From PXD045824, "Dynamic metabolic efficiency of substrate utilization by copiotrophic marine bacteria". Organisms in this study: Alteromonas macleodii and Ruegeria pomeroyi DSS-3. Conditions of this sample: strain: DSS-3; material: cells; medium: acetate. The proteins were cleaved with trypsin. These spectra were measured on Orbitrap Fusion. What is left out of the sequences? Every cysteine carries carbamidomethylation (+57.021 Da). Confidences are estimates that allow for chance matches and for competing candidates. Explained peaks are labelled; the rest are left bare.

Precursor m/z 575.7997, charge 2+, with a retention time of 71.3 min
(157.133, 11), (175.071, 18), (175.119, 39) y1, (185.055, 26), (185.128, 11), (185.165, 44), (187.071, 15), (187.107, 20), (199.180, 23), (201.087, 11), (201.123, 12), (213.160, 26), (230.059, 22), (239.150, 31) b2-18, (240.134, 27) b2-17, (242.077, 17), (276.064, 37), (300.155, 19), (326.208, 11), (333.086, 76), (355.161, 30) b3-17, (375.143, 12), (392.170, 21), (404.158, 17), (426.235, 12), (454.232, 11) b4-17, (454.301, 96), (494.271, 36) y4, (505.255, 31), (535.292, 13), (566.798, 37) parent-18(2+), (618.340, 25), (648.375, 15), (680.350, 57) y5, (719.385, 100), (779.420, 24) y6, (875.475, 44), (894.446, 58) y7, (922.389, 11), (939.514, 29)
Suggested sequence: QKDVWTFAR, 90%
Mods: none
Monoisotopic mass: 1149.5931 Da
Precursor mass error: -7.2 ppm
Stretches of unproven order: Q1-K2, T6-A8
Probable second peptide in the scan: CDGVTLLCGR (2+, m/z 575.77): 276.064 (b2), 333.086 (b3), 392.170 (y3), 505.255 (y4), 618.340 (y5), 719.385 (y6), 875.475 (y8)